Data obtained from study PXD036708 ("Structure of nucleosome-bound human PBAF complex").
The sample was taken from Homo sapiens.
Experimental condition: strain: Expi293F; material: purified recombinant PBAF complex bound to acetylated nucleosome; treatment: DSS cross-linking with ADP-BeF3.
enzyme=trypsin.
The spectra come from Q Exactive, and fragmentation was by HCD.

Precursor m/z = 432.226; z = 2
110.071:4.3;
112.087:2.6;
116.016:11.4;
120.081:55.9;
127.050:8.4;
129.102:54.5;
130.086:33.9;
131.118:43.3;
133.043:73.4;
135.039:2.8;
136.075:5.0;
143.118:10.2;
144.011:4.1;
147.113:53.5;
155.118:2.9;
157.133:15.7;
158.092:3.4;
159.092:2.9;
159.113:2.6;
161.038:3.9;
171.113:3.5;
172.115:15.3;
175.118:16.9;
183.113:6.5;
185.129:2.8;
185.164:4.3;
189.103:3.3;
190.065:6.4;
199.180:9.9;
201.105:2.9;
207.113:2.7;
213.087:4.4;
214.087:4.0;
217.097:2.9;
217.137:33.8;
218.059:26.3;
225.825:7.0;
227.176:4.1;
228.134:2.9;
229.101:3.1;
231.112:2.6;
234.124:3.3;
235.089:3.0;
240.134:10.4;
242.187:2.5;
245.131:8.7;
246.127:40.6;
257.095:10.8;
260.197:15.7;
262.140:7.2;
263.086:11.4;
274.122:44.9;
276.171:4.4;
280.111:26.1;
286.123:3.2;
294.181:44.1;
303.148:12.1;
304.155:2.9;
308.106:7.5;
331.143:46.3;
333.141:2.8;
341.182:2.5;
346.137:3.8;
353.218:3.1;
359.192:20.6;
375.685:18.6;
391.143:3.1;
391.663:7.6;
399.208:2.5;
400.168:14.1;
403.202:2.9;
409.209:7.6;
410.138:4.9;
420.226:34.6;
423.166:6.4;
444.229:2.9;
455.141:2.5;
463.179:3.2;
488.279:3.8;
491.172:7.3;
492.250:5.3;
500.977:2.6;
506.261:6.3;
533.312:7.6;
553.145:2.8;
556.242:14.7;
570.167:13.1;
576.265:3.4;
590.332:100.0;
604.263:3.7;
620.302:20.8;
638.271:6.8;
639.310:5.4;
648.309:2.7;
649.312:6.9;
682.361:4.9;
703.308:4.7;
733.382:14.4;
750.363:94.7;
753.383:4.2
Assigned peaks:
129.102 → y1-H2O
130.086 → y1-NH3
133.043 → imm C(cam)
147.113 → y1
242.187 → y2-H2O
246.127 → a2
260.197 → y2
274.122 → b2
303.148 → a3
331.143 → b3
375.685 → y6++
403.202 → y3-NH3
420.226 → y3
444.229 → b4
491.172 → internal C(cam)GIC(cam)
533.312 → y4
576.265 → a5
590.332 → y5
604.263 → b5
750.363 → y6
Matches:
1. IC(cam)GIC(cam)LK (99%)
Mods: carbamidomethylation on C2 and carbamidomethylation on C5
Elemental formula: C36H66N10O10S2
Explained intensity: 49%
Cleavages seen: 6 of 6
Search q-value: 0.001
Protein: PHD finger protein 10 (PHF10, Q8WUB8)